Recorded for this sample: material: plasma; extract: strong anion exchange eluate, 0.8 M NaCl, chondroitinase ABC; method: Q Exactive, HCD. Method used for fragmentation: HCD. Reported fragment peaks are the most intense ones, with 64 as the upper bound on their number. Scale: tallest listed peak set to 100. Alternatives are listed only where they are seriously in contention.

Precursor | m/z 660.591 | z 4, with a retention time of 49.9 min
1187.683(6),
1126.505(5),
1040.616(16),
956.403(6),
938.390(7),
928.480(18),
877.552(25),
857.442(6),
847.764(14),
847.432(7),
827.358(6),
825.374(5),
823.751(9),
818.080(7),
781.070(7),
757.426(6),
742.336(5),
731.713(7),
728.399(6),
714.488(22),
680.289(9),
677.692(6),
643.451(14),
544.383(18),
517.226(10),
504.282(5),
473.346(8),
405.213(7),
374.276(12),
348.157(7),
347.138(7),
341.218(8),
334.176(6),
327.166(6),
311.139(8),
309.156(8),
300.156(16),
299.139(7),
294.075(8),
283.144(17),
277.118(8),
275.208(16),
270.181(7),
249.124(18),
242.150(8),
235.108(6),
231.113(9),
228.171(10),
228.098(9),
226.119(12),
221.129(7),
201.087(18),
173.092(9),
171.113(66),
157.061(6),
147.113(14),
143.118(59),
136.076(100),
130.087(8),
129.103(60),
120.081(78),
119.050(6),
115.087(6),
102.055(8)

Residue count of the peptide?
Residue count: 23.

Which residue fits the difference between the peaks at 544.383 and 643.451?
The difference is 99.068, which corresponds to valine (V), residue mass 99.068.

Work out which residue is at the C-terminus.
That is lysine (K).

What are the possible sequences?
VAEFYGSKEDPQTFYYAVAVVKK (very strong)

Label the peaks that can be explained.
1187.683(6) y10,
1126.505(5) b10,
1040.616(16) y9,
956.403(6) ?,
938.390(7) ?,
928.480(18) ?,
877.552(25) y8,
857.442(6) ?,
847.764(14) y22 3+ isotope,
847.432(7) y22 3+,
827.358(6) ?,
825.374(5) ?,
823.751(9) y21 3+,
818.080(7) ?,
781.070(7) ?,
757.426(6) y13 2+,
742.336(5) ?,
731.713(7) y19 3+,
728.399(6) ?,
714.488(22) y7,
680.289(9) ?,
677.692(6) ?,
643.451(14) y6,
544.383(18) y5,
517.226(10) ?,
504.282(5) ?,
473.346(8) y4,
405.213(7) int(YAVA),
374.276(12) y3,
348.157(7) int(AEF),
347.138(7) ?,
341.218(8) int(AVAV),
334.176(6) int(YAV),
327.166(6) int(PQT),
311.139(8) int(FY),
309.156(8) int(PQT-H2O),
300.156(16) b3,
299.139(7) ?,
294.075(8) ?,
283.144(17) int(FY-CO),
277.118(8) int(EF),
275.208(16) y2,
270.181(7) int(VAV),
249.124(18) int(TF),
242.150(8) int(AVA),
235.108(6) int(YA),
231.113(9) int(TF-H2O),
228.171(10) int(VK),
228.098(9) ?,
226.119(12) int(PQ),
221.129(7) int(TF-CO),
201.087(18) int(AE),
173.092(9) int(AE-CO),
171.113(66) b2,
157.061(6) ?,
147.113(14) y1,
143.118(59) a2,
136.076(100) Y immonium,
130.087(8) y1-NH3,
129.103(60) y1-H2O,
120.081(78) F immonium,
119.050(6) ?,
115.087(6) ?,
102.055(8) E immonium